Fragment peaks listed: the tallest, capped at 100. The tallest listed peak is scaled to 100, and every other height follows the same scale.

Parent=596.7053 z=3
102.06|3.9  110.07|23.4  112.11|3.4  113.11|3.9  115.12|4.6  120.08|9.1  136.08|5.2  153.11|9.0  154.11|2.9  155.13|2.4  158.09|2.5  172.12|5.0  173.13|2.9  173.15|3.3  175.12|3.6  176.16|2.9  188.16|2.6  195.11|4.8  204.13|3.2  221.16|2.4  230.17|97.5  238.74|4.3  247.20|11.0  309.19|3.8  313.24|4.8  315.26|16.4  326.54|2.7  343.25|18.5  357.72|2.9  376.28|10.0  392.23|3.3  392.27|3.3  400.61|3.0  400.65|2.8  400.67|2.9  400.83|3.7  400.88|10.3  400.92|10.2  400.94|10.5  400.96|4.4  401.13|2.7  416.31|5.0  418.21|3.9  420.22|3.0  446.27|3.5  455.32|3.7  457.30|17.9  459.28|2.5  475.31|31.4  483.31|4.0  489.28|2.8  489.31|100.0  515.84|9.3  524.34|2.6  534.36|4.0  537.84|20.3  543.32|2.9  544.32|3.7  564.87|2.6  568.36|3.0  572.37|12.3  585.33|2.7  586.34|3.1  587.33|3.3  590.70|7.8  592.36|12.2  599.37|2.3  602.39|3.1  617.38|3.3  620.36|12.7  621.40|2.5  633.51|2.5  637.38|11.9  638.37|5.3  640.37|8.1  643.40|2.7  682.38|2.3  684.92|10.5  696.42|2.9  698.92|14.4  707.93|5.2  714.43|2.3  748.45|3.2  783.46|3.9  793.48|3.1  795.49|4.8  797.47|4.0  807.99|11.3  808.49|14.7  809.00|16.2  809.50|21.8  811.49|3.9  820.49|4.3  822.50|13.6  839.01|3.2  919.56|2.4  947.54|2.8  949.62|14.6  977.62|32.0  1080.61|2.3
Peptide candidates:
1. (+229.16)-LNYK(+229.16)PPP(+15.99)QK(+229.16) (prob. 75%)
2. anything else (prob. 25%)
Fragment ions: 489.31 -> b4²⁺; 230.17 -> whole tag; 977.62 -> b4; 537.84 -> b5²⁺; 343.25 -> b1; 457.30 -> b2; 315.26 -> a1; 949.62 -> a4; 620.36 -> b3; 592.36 -> a3; 376.28 -> y1; 590.70 -> precursor-H2O³⁺; 136.08 -> imm Y; 811.49 -> y5; 309.19 -> y3²⁺; 617.38 -> y3; 696.42 -> y4-H2O; 357.72 -> y4²⁺; 714.43 -> y4; 599.37 -> y3-H2O

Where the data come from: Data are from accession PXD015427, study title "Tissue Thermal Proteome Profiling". Biological source: Rattus norvegicus. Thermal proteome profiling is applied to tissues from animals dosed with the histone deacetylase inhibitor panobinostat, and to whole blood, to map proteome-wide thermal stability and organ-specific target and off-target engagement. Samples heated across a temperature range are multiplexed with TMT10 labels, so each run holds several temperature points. Cleavage enzyme: trypsin. How were the spectra acquired? On Q Exactive, using HCD.